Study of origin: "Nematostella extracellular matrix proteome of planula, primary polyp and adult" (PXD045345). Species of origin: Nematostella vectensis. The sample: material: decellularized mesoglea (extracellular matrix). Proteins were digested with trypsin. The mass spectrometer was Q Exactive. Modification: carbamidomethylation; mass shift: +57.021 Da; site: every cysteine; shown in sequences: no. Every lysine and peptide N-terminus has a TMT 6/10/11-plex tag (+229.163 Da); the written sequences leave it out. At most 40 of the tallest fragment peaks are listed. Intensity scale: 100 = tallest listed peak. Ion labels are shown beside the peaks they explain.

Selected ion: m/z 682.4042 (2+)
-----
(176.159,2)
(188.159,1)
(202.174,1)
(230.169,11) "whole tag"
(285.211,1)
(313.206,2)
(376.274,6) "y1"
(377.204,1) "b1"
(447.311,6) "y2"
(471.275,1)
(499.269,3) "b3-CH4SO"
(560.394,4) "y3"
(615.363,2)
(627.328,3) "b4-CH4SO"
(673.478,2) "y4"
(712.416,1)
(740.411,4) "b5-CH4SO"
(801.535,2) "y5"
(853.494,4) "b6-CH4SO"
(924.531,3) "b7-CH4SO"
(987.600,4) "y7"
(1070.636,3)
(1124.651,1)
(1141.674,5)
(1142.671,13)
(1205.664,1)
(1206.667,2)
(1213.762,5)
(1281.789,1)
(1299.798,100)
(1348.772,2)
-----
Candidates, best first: {"M[Oxidation]GEQLLAK": "90%"}
Modified residues: oxidation on M1; Matched intensity: 26%; Bonds covered: 6 of 7; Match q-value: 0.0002; From protein: Spectrin beta chain (NEMVEDRAFT_v1g165235, A7S1C0); Observed mass: 1362.794 Da